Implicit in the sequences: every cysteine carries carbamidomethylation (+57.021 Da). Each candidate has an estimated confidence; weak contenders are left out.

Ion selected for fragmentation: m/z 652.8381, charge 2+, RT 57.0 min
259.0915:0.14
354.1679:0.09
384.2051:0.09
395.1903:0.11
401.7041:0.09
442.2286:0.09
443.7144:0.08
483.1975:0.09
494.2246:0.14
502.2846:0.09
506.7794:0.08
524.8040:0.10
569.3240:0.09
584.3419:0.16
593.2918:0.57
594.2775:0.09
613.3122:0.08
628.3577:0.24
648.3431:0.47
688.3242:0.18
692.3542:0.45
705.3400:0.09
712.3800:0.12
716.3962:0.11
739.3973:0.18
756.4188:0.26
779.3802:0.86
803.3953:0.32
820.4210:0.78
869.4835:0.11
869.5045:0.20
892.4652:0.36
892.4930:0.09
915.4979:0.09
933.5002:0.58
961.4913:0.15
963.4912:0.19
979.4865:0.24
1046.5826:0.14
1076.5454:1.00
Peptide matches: {"EELLQVVEAM[Oxidation]K": 0.99}
Precursor mass error: -5.9 ppm; Share of listed intensity explained: 46%; Cleavages seen: 6 of 10; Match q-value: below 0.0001; Protein's organism: Bos taurus; Measured neutral mass: 1303.662 Da
Matched peaks: b2 = 259.0915, b3-H2O = 354.1679, y7-H2O++ = 401.7041, y4 = 494.2246, y5 = 593.2918, b5 = 613.3122, y6-CH4SO = 628.3577, y6 = 692.3542, b6 = 712.3800, y7-CH4SO = 756.4188, y7-NH3 = 803.3953, y7 = 820.4210, y8-CH4SO = 869.5045, y8-H2O = 915.4979, y8 = 933.5002, y9 = 1046.5826

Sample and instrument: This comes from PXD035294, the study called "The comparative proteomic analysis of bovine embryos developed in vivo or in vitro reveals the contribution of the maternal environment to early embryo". Species sampled: Bos taurus. Recorded for this sample: material: pool of 4 embryos; time: 4-6 cell stage. For digestion, trypsin was used. Mass spectrometer used: timsTOF.